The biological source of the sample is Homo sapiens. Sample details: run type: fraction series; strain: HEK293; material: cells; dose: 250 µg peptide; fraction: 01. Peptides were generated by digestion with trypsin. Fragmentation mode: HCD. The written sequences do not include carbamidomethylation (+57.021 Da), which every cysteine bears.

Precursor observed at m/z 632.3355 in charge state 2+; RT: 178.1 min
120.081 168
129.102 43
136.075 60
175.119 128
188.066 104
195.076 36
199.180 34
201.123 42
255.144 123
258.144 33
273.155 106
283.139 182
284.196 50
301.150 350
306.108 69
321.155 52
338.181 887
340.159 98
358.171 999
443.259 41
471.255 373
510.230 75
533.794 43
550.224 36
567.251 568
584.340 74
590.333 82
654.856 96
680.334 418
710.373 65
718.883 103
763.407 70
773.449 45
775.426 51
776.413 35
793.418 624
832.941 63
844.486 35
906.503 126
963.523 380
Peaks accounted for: 175.119 y1+ | 338.181 y2+ | 510.230 y4+ | 567.251 y5+ | 680.334 y6+ | 793.418 y7+ | 906.503 y8+ | 963.523 y9+ | 188.066 b2+ | 301.150 b3+ | 358.171 b4+ | 471.255 b5+ | 584.340 b6+ | 321.155 y2-NH3+ | 550.224 y5-NH3+ | 283.139 b3-H2O+ | 340.159 b4-H2O+ | 273.155 a3+ | 443.259 a5+ | 201.123 SL internal | 258.144 SLG internal | 284.196 LGI internal | 136.075 Y immonium
Peptide candidates:
- [+43.0058]-GSLGILLGGDYR (confidence 99%)
Formula: C55H90N16O18
Monoisotopic mass: 1262.6619 Da
Precursor mass error: -4.3 ppm
Share of listed intensity explained: 83%
Cleavages seen: 9 of 11
Protein match: Angiomotin (AMOT, Q4VCS5)
Location: 822-833
Precursor neutral mass: 1262.656 Da
Residues whose order the peaks leave open: G1-S2, G9-D10